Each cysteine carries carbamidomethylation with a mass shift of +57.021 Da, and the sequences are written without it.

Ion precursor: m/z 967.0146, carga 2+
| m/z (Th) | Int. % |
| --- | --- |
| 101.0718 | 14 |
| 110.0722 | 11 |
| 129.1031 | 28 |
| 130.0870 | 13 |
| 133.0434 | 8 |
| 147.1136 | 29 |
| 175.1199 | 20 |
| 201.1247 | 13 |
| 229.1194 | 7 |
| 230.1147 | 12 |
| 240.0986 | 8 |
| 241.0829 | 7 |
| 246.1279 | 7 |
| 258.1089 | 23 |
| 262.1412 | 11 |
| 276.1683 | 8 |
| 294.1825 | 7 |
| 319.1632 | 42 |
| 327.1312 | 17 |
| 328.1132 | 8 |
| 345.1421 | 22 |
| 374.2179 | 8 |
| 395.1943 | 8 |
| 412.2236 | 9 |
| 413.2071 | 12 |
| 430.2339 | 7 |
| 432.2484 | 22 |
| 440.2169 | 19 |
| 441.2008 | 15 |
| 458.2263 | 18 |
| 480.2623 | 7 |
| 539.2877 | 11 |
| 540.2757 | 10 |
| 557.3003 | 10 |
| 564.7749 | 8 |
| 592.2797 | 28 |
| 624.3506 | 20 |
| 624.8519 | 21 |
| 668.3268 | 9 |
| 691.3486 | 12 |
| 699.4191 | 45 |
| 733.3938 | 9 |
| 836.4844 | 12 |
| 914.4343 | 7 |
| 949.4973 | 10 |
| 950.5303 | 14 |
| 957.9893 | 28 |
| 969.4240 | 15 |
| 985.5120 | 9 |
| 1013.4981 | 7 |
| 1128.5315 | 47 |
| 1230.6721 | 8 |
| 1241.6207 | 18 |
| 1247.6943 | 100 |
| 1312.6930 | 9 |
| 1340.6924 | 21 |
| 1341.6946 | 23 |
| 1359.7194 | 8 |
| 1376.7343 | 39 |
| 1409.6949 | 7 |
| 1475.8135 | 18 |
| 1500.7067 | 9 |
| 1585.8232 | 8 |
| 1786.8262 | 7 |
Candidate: QESLVEPSLNHPINVTR, probability 99%
Mods: none
Formula: C83H137N25O28
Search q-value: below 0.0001
Order not shown by the fragments: Q1-E2, P7-L9, P12-V15
Peak assignments:
m/z 101.0718: a(1)
m/z 110.0722: imm H
m/z 175.1199: y(1)
m/z 201.1247: internal SL
m/z 229.1194: internal VE
m/z 230.1147: a(2)
m/z 240.0986: b(2)-H2O
m/z 241.0829: b(2)-NH3
m/z 258.1089: b(2)
m/z 276.1683: y(2)
m/z 327.1312: b(3)-H2O
m/z 328.1132: b(3)-NH3
m/z 345.1421: b(3)
m/z 412.2236: internal PSLN
m/z 413.2071: internal VEPS
m/z 430.2339: a(4)
m/z 440.2169: b(4)-H2O
m/z 441.2008: b(4)-NH3
m/z 458.2263: b(4)
m/z 539.2877: b(5)-H2O
m/z 540.2757: b(5)-NH3
m/z 557.3003: b(5)
m/z 624.3506: y(11)++
m/z 624.8519: y(11)++ 13C
m/z 668.3268: b(6)-H2O
m/z 699.4191: y(6)
m/z 836.4844: y(7)
m/z 950.5303: y(8)
m/z 1230.6721: y(11)-NH3
m/z 1247.6943: y(11)
m/z 1359.7194: y(12)-NH3
m/z 1376.7343: y(12)
m/z 1475.8135: y(13)
Another precursor seems to contribute: RTEELNGNVDIVCIGDK (2+, m/z 966.48): y(1) 147.1136, y(2) 262.1412, y(3) 319.1632, y(4) 432.2484, y(5) 592.2797, y(6) 691.3486, b(8) 914.4343, b(10) 1128.5315, b(11) 1241.6207, b(12) 1340.6924

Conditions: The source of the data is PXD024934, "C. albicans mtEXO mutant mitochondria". Sample organism: Candida albicans. Recorded for this sample: material: isolated mitochondria; extract: FASP trypsin digest. The protease here was trypsin. Tandem mass spectra were obtained on LTQ Orbitrap Elite by means of HCD fragmentation.